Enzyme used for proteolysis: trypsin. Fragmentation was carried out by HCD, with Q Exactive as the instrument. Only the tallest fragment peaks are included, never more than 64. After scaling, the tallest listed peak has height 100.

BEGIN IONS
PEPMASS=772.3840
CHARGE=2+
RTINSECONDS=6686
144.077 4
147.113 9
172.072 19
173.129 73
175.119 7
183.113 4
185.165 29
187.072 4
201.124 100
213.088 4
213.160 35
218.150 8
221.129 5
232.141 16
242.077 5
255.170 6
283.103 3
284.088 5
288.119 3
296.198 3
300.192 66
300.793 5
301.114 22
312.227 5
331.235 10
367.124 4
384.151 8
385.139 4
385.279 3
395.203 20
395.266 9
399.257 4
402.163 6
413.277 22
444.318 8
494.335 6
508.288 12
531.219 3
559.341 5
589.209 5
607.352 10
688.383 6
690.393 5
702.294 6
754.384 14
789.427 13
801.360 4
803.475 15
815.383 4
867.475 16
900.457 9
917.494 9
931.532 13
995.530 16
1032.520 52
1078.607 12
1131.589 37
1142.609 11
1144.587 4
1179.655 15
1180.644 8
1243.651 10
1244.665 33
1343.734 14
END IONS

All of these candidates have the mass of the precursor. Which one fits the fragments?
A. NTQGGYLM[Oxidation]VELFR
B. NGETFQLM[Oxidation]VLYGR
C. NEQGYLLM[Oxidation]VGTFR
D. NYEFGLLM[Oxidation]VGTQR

B
The b and y ions that match come to 1 for A, 13 for B, 1 for C and 1 for D.

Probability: 0.99
What each peak is:
a2: 144.077
b2: 172.072
y1: 175.119
y2: 232.141
b3-18: 283.103
b3-17: 284.088
internal GET: 288.119
b3: 301.114
b4-18: 384.151
b4-17: 385.139
y3: 395.203
b4: 402.163
y4: 508.288
b5-18: 531.219
y5: 607.352
y6-64: 690.393
y6: 754.384
y7-64: 803.475
y7: 867.475
y8-64: 931.532
y8: 995.530
y9-64: 1078.607
y9: 1142.609
y10-64: 1179.655
y10: 1243.651